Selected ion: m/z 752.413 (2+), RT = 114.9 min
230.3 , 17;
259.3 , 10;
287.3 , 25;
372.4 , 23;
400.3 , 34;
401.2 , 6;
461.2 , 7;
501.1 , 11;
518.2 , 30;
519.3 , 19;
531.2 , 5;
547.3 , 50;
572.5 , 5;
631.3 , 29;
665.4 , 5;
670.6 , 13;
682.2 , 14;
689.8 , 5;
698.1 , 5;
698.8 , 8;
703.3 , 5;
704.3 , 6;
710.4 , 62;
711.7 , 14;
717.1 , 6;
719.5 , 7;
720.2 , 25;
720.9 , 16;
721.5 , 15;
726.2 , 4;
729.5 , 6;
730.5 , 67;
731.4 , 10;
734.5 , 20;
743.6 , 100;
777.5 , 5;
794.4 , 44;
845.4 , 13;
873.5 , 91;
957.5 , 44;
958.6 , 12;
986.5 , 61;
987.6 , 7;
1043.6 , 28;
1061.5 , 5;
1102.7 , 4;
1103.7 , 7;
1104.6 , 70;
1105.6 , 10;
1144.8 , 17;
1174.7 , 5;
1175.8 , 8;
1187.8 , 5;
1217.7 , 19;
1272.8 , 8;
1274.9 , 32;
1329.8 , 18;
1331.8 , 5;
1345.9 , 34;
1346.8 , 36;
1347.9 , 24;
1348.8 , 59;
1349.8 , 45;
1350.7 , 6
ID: (+229.16)-GLFYYIGTQGR
Est. probability: 0.65
Next best: (+229.16)-GLFYYLGTQGR (confidence 0.35)
The I/L forms fit the peaks equally well.
Peaks accounted for (top candidate):
230.3 , 17 = ?;
259.3 , 10 = a1;
287.3 , 25 = b1;
372.4 , 23 = a2;
400.3 , 34 = b2;
401.2 , 6 = b2 isotope;
461.2 , 7 = y4;
501.1 , 11 = ?;
518.2 , 30 = y5;
519.3 , 19 = ?;
531.2 , 5 = ?;
547.3 , 50 = b3;
572.5 , 5 = ?;
631.3 , 29 = y6;
665.4 , 5 = ?;
670.6 , 13 = ?;
682.2 , 14 = ?;
689.8 , 5 = ?;
698.1 , 5 = ?;
698.8 , 8 = ?;
703.3 , 5 = ?;
704.3 , 6 = ?;
710.4 , 62 = b4;
711.7 , 14 = ?;
717.1 , 6 = ?;
719.5 , 7 = ?;
720.2 , 25 = ?;
720.9 , 16 = ?;
721.5 , 15 = ?;
726.2 , 4 = ?;
729.5 , 6 = ?;
730.5 , 67 = ?;
731.4 , 10 = ?;
734.5 , 20 = ?;
743.6 , 100 = p-H2O++;
777.5 , 5 = y7-NH3;
794.4 , 44 = y7;
845.4 , 13 = ?;
873.5 , 91 = b5;
957.5 , 44 = y8;
958.6 , 12 = y8 isotope;
986.5 , 61 = b6;
987.6 , 7 = b6 isotope;
1043.6 , 28 = b7;
1061.5 , 5 = ?;
1102.7 , 4 = ?;
1103.7 , 7 = ?;
1104.6 , 70 = y9;
1105.6 , 10 = y9 isotope;
1144.8 , 17 = b8;
1174.7 , 5 = ?;
1175.8 , 8 = ?;
1187.8 , 5 = ?;
1217.7 , 19 = y10;
1272.8 , 8 = b9;
1274.9 , 32 = ?;
1329.8 , 18 = b10;
1331.8 , 5 = ?;
1345.9 , 34 = ?;
1346.8 , 36 = ?;
1347.9 , 24 = ?;
1348.8 , 59 = ?;
1349.8 , 45 = ?;
1350.7 , 6 = ?

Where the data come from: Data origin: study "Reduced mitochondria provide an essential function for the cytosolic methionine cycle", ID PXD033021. In terms of species, the sample is from Paratrimastix pyriformis. Experimental condition: material: cells; tmt channels: differential centrifugation subcellular fractions (LOPIT). The protease used was trypsin. Instrument: Orbitrap Fusion (fragmentation by CID). Fragment tolerance: 0.5 m/z.